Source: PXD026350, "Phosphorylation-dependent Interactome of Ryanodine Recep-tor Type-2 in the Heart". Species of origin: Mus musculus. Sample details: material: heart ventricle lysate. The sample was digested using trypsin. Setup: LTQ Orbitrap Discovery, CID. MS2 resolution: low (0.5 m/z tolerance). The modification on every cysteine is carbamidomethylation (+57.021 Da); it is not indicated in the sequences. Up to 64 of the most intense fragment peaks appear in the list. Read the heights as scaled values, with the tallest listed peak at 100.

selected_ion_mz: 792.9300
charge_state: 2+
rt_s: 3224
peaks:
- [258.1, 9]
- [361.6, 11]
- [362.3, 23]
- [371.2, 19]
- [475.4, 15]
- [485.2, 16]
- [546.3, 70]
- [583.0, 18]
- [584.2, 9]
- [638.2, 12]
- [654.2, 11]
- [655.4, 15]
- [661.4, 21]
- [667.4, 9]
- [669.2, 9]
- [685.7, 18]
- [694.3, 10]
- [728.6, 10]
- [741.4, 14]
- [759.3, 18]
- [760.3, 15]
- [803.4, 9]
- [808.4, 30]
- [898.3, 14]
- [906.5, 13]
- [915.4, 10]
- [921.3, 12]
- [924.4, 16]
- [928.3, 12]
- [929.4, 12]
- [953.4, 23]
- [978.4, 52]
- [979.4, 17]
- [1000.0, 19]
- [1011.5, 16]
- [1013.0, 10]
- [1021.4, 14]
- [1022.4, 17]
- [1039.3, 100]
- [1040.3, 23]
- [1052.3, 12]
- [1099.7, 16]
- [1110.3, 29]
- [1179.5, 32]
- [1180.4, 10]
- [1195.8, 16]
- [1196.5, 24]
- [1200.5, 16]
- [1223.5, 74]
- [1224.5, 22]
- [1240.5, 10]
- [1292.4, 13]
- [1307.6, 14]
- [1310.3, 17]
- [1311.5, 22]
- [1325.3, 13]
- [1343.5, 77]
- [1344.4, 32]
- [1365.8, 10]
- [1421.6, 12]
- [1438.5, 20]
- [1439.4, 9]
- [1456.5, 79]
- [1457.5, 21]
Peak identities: 362.3 [y3], 475.4 [y4], 546.3 [y5], 661.4 [y6], 808.4 [y7], 921.3 [y8], 978.4 [y9], 1196.5 [y10], 1343.5 [y11], 1456.5 [y12], 924.4 [b7], 1039.3 [b8], 1110.3 [b9], 1223.5 [b10], 1438.5 [b12], 1179.5 [y10-17], 371.2 [b3-18], 759.3 [b6-18], 906.5 [b7-18], 1021.4 [b8-18], 1022.4 [b8-17], 1292.4 [b11-18], 1421.6 [b12-17], 979.4 [y9+i], 1040.3 [b8+i], 1180.4 [y10-17+i], 1224.5 [b10+i], 1344.4 [y11+i], 1439.4 [b12+i], 1457.5 [y12+i]
Proposed sequence: KLFW(diox)GIFDALSQK
Match confidence: fairly confident, 90%
Mods: dioxidation on W4
Chemical formula: C76H113N17O20
Calculated monoisotopic mass: 1583.8348 Da
Protein's organism: Mus musculus
Order not fixed by the main ion series: S11-Q12